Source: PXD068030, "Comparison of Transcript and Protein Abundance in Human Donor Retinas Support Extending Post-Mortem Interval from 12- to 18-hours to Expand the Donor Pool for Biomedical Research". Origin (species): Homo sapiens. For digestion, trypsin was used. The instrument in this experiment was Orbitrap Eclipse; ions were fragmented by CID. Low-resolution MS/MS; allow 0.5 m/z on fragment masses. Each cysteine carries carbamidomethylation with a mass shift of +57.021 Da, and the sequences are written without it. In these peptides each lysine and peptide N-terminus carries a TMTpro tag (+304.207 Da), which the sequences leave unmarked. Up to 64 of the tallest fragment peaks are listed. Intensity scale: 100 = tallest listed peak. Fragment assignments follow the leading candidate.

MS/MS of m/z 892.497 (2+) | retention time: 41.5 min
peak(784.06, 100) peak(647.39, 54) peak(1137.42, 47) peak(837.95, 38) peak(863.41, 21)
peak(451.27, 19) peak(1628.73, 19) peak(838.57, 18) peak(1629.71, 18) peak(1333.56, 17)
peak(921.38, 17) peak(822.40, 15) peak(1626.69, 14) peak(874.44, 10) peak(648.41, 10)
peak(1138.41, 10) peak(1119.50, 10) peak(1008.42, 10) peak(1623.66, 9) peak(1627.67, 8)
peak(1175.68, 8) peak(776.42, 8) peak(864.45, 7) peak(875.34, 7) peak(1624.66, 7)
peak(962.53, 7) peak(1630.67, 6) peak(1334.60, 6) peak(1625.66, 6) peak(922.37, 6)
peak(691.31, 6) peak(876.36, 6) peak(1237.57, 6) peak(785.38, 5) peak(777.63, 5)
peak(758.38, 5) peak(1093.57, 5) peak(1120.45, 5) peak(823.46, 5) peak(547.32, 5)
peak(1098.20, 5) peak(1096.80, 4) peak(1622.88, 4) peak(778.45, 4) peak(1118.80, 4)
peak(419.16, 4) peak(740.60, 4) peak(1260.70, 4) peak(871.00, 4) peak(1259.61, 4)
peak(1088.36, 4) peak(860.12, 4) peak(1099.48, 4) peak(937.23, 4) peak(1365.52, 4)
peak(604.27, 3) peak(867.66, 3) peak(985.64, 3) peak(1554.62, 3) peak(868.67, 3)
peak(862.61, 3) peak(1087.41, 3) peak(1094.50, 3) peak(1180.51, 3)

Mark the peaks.
y1 (451.27), y3 (647.39), y4 (776.42), y5 (863.41), y6 (962.53), y7 (1093.57), y8 (1180.51), y9 (1237.57), b1 (419.16), b3 (604.27), b4 (691.31), b5 (822.40), b6 (921.38), b7 (1008.42), b8 (1137.42), b10 (1333.56), y4-H2O (758.38), b8-H2O (1119.50), y3 13C (648.41), b5 13C (823.46), y5 13C (864.45), b6 13C (922.37), y7 13C (1094.50), b8 13C (1138.41), b10 13C (1334.60)

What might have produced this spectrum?
NQGSMVSEPVK
Posterior probability: 99%

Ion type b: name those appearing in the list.
b1, b3, b4, b5, b6, b7, b8 and b10.

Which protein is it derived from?
Microtubule-associated protein 6 (MAP6, Q96JE9), residues 660 to 670.

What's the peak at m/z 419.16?
The peak at m/z 419.16 is the ion b1, which here means the first residue (N), charge 1+.

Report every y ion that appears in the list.
y1, y3, y4, y5, y6, y7, y8 and y9.